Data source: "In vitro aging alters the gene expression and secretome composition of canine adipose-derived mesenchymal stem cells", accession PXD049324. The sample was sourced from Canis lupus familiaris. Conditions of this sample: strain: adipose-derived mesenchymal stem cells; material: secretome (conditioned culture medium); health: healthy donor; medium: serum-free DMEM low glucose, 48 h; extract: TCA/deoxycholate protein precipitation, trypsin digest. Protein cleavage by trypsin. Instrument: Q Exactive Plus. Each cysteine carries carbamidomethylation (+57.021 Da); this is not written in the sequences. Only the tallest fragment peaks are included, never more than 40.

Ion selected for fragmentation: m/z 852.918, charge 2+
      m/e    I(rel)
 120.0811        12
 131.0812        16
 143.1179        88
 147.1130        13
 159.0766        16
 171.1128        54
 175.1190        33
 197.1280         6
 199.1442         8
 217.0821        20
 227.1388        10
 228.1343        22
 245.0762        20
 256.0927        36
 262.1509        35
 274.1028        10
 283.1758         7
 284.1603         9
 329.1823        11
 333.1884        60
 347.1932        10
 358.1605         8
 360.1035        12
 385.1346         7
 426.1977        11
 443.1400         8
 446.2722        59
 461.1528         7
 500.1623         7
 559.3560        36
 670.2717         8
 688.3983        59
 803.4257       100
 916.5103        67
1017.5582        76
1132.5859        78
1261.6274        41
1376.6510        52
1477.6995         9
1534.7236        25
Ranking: {"GLGTDEDTLDEILASR": 0.99}
Mods: none | Intensity explained: 92% | Backbone bonds with an ion: 14 of 15 | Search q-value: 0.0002 | Neutral mass: 1703.821 Da
Interpreted peaks:
y1	175.1190
y2	262.1509
y3	333.1884
y4	446.2722
y5	559.3560
y6	688.3983
y7	803.4257
y8	916.5103
y9	1017.5582
y10	1132.5859
y11	1261.6274
y12	1376.6510
y13	1477.6995
y14	1534.7236
b2	171.1128
b3	228.1343
b4	329.1823
b5-H2O	426.1977
b7-H2O	670.2717
a2	143.1179
GT-CO internal	131.0812
GT internal	159.0766
TD internal	217.0821
DE internal	245.0762
GTD-H2O internal	256.0927
GTD internal	274.1028
LDE internal	358.1605
DED internal	360.1035
TDED internal	461.1528